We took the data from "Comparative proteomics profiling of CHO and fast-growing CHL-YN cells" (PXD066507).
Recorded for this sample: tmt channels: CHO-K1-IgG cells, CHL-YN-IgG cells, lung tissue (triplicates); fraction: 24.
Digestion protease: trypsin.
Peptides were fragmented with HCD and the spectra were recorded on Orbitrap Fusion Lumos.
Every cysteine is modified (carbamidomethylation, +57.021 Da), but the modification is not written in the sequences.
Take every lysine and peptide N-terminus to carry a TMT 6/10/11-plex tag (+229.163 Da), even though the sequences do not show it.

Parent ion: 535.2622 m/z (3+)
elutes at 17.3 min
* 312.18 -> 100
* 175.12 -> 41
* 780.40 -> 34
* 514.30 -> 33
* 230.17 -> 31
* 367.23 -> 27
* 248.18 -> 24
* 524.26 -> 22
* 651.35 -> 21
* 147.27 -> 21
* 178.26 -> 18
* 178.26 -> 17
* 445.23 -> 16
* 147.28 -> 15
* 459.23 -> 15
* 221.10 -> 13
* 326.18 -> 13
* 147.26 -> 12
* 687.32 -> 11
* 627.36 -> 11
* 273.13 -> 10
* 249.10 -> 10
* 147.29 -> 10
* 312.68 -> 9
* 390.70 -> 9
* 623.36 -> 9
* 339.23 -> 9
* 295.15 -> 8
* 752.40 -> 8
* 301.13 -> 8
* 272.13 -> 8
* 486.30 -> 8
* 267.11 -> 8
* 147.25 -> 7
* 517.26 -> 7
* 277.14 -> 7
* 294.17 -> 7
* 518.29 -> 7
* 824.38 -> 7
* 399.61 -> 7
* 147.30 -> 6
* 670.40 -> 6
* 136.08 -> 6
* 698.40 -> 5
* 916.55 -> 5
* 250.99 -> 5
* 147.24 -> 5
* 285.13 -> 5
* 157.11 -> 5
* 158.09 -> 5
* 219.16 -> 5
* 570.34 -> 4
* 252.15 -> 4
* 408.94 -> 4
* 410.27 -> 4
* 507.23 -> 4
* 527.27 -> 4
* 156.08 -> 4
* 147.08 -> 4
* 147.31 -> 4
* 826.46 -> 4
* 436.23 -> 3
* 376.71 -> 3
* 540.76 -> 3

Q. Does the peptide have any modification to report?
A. No modifications to list.

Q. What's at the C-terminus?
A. R = arginine.

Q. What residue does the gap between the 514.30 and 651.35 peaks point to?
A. Between the peaks lies a gap of 137.05, matching histidine (H), for which the residue mass is 137.06.

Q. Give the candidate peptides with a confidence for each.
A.
* HFHEHYPDHR	99%

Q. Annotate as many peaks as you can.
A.
ion	m/z
y2	312.18
y1	175.12
b4	780.40
b2	514.30
whole tag	230.17
b1	367.23
y4	524.26
b3	651.35
b5(2+)	459.23
b3(2+)	326.18
y5	687.32
internal HY-CO	273.13
internal HE-H2O	249.10
b4(2+)	390.70
a3	623.36
a1	339.23
y2-NH3	295.15
a4	752.40
internal HY	301.13
a2	486.30
internal HE	267.11
y2-H2O	294.17
y6	824.38
imm(Y)	136.08
internal FH	285.13
y1-H2O	157.11
y1-NH3	158.09
y4-NH3	507.23
b6(2+)	540.76

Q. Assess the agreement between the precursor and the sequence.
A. The theoretical value, m/z 535.2620, yields a relative error of +0.3 ppm.

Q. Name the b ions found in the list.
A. b1, b2, b3, b4, b5 and b6.

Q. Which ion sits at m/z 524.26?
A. m/z 524.26 is identified as y4, representing the last 4 residues (PDHR), charge 1+.

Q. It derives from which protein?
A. Terpene cyclase/mutase family member (Lss, G3H8Y0), residues 545 to 554.